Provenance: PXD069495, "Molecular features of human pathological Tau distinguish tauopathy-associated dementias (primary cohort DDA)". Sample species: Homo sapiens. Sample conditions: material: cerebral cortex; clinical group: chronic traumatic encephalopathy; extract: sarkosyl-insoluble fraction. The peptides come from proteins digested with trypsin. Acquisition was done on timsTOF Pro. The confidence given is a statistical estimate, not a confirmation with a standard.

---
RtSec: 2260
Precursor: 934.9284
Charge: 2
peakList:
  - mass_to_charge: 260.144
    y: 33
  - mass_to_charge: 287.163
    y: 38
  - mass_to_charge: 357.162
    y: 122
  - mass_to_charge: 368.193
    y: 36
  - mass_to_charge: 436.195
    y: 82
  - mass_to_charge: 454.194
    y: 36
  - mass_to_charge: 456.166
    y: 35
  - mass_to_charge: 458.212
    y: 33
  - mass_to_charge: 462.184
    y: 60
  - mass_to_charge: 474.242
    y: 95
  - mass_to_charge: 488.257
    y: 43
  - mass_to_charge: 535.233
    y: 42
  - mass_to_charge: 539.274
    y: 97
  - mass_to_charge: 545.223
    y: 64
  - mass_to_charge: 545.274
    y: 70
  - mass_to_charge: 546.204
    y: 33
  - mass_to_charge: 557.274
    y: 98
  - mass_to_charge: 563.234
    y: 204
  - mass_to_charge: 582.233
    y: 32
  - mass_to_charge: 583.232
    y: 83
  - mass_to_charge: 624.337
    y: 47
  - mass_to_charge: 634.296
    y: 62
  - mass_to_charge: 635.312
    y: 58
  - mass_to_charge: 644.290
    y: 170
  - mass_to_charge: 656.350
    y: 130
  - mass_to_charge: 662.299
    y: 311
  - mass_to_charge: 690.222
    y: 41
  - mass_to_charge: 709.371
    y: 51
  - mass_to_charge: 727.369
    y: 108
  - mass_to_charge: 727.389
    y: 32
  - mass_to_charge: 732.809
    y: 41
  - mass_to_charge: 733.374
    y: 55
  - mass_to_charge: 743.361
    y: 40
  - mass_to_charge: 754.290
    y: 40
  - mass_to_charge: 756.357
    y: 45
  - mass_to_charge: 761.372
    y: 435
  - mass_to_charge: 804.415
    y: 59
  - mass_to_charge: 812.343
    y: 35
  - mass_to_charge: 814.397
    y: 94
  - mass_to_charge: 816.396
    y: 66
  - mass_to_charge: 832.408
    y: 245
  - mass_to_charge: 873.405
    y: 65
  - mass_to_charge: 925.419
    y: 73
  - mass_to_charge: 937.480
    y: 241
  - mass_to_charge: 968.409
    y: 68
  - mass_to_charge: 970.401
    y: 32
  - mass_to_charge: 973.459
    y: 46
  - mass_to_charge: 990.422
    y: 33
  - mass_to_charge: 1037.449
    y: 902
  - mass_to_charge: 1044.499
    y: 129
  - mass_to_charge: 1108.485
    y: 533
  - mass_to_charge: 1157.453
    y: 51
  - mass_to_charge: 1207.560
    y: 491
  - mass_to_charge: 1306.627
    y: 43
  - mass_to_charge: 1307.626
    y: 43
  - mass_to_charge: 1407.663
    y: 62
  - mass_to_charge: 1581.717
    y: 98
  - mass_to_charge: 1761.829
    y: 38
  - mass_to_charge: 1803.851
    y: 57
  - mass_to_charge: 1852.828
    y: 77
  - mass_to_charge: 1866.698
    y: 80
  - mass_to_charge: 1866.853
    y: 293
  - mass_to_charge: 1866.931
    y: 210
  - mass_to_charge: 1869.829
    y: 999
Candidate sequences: {"C(pam)IC(pam)TVVAPQQTM(ox)C(pam)SR": "confident"}
Share of listed intensity explained: 52%
Bonds covered: 9 of 14
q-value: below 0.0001
Protein: Noelin (OLFM1, Q99784)
Order not fixed by the main ion series: C1-I2, P8-Q9, Q10-T11, C13-R15
What each peak is: 260.14 [a2], 436.20 [y3], 462.18 [b3], 488.26 [int(IC(pam)TV)], 535.23 [a4], 545.22 [b4-H2O], 563.23 [b4], 583.23 [y4], 644.29 [b5-H2O], 662.30 [b5], 733.37 [a6], 743.36 [b6-H2O], 761.37 [b6], 804.42 [a7], 812.34 [y6], 814.40 [b7-H2O], 832.41 [b7], 1037.45 [y8], 1108.49 [y9], 1207.56 [y10], 1306.63 [y11], 1307.63 [y11 isotope], 1407.66 [y12], 1581.72 [y13]